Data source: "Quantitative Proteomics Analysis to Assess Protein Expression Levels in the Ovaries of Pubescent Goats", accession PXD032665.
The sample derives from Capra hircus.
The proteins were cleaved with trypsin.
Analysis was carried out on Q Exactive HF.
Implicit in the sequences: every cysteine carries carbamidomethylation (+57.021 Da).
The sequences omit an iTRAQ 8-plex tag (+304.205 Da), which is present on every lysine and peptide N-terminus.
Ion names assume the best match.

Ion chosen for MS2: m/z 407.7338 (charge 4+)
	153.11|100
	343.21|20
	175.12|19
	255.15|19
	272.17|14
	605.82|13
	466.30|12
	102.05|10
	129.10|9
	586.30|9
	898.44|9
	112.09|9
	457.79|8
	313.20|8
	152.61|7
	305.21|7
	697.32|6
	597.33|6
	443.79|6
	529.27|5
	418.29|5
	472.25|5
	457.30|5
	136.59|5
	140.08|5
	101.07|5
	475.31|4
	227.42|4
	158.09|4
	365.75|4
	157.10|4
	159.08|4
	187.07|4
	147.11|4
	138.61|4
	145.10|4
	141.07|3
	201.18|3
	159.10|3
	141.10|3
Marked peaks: 175.12 -> y1 +R; 272.17 -> y2 +P; 136.59 -> y2 2+; 343.21 -> y3 +A; 472.25 -> y4 +E; 529.27 -> y5 +G; 586.30 -> y6 +G; 898.44 -> y9 +PSQ; 605.82 -> y12 2+ +GVR; 418.29 -> b1 +L; 365.75 -> b4 2+ +GVR; 457.79 -> b6 2+ +PS; 158.09 -> y1-NH3; 255.15 -> y2-NH3; 697.32 -> y7-NH3; 313.20 -> int GVR; 101.07 -> immonium Q; 102.05 -> immonium E; 112.09 -> immonium R-NH3
Candidate: LGVRPSQGGEAPR
P(correct): 99%
Other contenders: -
Modifications: only the fixed ones
Monoisotopic mass: 1626.9109 Da
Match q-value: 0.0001
Species: Capra hircus